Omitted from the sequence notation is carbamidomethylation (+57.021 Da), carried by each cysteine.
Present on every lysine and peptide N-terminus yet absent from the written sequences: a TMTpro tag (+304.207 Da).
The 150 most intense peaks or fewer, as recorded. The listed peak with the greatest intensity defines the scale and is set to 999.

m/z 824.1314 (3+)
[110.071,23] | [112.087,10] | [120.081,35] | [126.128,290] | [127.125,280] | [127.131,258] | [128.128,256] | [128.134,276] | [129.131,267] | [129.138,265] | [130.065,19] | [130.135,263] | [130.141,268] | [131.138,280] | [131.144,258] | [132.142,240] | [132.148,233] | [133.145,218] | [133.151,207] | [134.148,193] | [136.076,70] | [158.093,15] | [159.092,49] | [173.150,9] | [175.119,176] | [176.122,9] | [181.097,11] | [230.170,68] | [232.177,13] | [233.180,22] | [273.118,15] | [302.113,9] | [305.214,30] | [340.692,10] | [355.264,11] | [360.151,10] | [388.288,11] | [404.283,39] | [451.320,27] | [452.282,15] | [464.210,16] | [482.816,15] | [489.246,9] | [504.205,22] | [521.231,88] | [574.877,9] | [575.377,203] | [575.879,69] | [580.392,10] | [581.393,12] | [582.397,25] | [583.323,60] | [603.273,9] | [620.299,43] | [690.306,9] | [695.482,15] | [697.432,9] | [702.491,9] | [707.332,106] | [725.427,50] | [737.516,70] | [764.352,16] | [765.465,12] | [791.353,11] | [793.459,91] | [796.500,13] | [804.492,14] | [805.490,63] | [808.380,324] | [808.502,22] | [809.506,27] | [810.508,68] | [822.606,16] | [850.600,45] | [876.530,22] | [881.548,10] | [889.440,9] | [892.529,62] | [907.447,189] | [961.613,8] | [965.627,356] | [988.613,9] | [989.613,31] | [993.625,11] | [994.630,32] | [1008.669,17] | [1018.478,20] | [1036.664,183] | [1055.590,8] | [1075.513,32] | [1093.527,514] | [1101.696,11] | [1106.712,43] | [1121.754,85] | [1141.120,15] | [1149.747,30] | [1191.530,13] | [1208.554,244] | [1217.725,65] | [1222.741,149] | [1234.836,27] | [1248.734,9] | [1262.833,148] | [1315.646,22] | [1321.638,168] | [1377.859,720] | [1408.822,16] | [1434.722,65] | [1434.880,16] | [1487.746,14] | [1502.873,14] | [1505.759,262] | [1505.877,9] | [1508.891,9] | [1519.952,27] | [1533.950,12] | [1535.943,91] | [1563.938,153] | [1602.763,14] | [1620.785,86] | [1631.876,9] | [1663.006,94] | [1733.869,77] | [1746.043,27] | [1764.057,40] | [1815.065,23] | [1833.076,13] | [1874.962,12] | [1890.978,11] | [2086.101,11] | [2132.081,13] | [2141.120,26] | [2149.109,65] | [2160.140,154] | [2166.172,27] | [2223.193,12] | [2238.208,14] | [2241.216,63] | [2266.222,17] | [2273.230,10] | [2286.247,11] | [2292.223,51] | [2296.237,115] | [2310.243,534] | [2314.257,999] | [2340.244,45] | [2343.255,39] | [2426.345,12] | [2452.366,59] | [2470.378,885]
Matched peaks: 112.087 immonium R-NH3, 126.128 reporter ion, 127.125 reporter ion, 127.131 reporter ion, 128.128 reporter ion, 128.134 reporter ion, 129.131 reporter ion, 129.138 reporter ion, 130.135 reporter ion, 130.141 reporter ion, 131.138 reporter ion, 131.144 reporter ion, 132.142 reporter ion, 132.148 reporter ion, 133.145 reporter ion, 133.151 reporter ion, 134.148 reporter ion, 158.093 y1-NH3+, 159.092 immonium W, 175.119 y1+, 176.122 y1+ M+1, 273.118 y2-NH3+, 302.113 int. DW, 305.214 whole tag, 360.151 y3-NH3+, 464.210 y4+, 504.205 y5-NH3+, 521.231 y5+, 575.377 b5++, 575.879 b5++ M+1, 603.273 y6-NH3+, 620.299 y6+, 690.306 y7-NH3+, 707.332 y7+, 737.516 b1+, 791.353 y8-NH3+, 808.380 y8+, 850.600 b2+, 889.440 y9-H2O+, 907.447 y9+, 965.627 b3+, 1008.669 a4+, 1036.664 b4+, 1075.513 y10-H2O+, 1093.527 y10+, 1121.754 a5+, 1149.747 b5+, 1191.530 y11-NH3+, 1208.554 y11+, 1234.836 a6+, 1262.833 b6+, 1321.638 y12+, 1377.859 b7+, 1434.722 y13+, 1487.746 y14-H2O+, 1505.759 y14+, 1535.943 a8+, 1563.938 b8+, 1602.763 y15-H2O+, 1620.785 y15+, 1663.006 b9+, 1733.869 y16+, 1746.043 b10-H2O+, 1764.057 b10+, 1833.076 b11-H2O+, 2470.378 p+
Rank 1: KIDALLDWVTSVGSSDR [99%]
Elemental formula: C97[13C]14H182N24[15N]4O34; Matched intensity: 72%; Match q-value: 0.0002; Protein's organism: Rattus norvegicus; Measured neutral mass: 2469.372 Da; Residues whose order the peaks leave open: S14-D16

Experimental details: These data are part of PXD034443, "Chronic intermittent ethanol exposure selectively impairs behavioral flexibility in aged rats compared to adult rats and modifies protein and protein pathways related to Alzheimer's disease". Organism: Rattus norvegicus. Recorded for this sample: material: hippocampus; time: young adult (8 weeks old at start); tmt mix: ethanol gavage and water gavage rats; fraction: 22. The protease here was trypsin. MS/MS acquired on Q Exactive HF.